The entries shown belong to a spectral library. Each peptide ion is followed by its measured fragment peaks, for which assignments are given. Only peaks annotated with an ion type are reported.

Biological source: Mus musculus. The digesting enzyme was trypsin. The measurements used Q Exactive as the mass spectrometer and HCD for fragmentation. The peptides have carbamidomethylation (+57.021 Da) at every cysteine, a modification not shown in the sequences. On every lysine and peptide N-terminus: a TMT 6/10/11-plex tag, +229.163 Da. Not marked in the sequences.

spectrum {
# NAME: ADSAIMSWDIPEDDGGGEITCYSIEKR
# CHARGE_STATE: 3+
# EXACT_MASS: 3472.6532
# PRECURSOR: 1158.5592
mass/charge,abundance %,assignment
104.053,7.8,imm. M
136.076,9.0,imm. Y
159.092,26.3,imm. W
175.119,22.5,y1
199.108,10.1,internal-PE-CO
227.103,10.4,internal-PE
230.170,100.0,tag ion
246.124,9.2,internal-SW-CO
266.692,17.0,y2²⁺
273.212,9.2,a1
274.119,12.1,internal-SW
301.207,13.8,b1
302.114,9.6,internal-WD
342.129,11.5,internal-PED
389.146,10.5,internal-SWD
416.235,55.3,b2
457.157,9.2,internal-PEDD
475.271,7.5,a3
503.267,27.9,b3
520.185,9.3,internal-MSWD
532.377,19.3,y2
546.308,22.4,a4
574.304,91.4,b4
643.342,7.3,y8²⁺
659.394,11.9,a5
687.387,82.1,b5
699.883,7.1,y9²⁺
818.428,37.9,b6
849.938,34.1,y13²⁺
850.439,39.6,y13²⁺ iso1
861.537,8.1,y5
887.447,14.9,b7-H2O
905.463,24.3,b7
907.450,15.0,y14²⁺
1024.599,6.7,y6
1078.010,14.7,y17²⁺
1078.515,25.0,y17²⁺ iso1
1206.569,47.6,b9
1285.678,9.1,y8
1319.653,11.0,b10
}
Confidence in the match: 99%

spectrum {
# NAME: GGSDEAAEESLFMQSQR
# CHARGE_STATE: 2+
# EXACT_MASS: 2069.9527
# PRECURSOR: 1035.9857
mass/charge,abundance %,assignment
101.071,3.6,imm. Q
120.081,7.9,imm. F
158.092,7.1,y1-NH3
175.119,24.6,y1
201.087,3.9,internal-EA
216.098,9.8,internal-QS
230.170,83.4,tag ion
259.196,7.8,a1
260.106,8.0,internal-MQ
286.152,3.7,y2-NH3
287.192,13.1,b1
344.213,10.5,b2
390.209,7.1,y3
403.251,12.2,a3
431.245,10.6,b3
546.273,100.0,b4
647.322,9.5,a5
649.310,8.6,y5
675.314,24.2,b5
718.355,3.9,a6
746.351,32.9,b6
796.376,8.6,y6
817.390,27.1,b7
946.434,16.9,b8
996.492,13.8,y8
1026.974,8.7,prec-H2O²⁺
1075.478,12.4,b9
1125.534,7.2,y9
1144.498,3.8,b10-H2O
1162.505,10.3,b10
1325.614,4.0,y11
1326.619,4.2,y11 iso1
1396.646,4.3,y12
1397.643,6.1,y12 iso1
1422.651,3.7,b12
1525.690,15.0,y13
}
Confidence in the match: 99%

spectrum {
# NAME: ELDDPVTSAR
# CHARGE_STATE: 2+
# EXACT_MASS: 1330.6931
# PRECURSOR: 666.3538
mass/charge,abundance %,assignment
102.055,3.1,imm. E
112.087,1.6,imm. R-NH3
157.108,1.5,y1-H2O
158.093,8.5,y1-NH3
159.077,1.3,internal-SA
169.134,5.3,internal-PV-CO
175.119,29.0,y1
197.129,3.6,internal-PV
201.124,1.3,internal-VT
229.130,4.5,y2-NH3
230.170,29.2,tag ion
246.156,3.7,y2
280.165,1.7,internal-PVT-H2O
298.176,3.7,internal-PVT
316.161,1.8,y3-NH3
331.218,11.4,a1
333.189,1.5,y3
359.213,23.1,b1
385.210,1.3,internal-PVTS
417.210,5.1,y4-NH3
434.235,2.8,y4
444.303,1.8,a2
472.297,8.6,b2
587.324,30.2,b3
612.347,5.9,y6-H2O
613.335,5.0,y6-NH3
630.358,100.0,y6
684.341,1.8,b4-H2O
702.351,68.9,b4
745.386,6.1,y7
799.404,3.2,b5
870.476,1.5,a6
898.470,3.2,b6
973.493,3.2,y9
}
Confidence in the match: 99%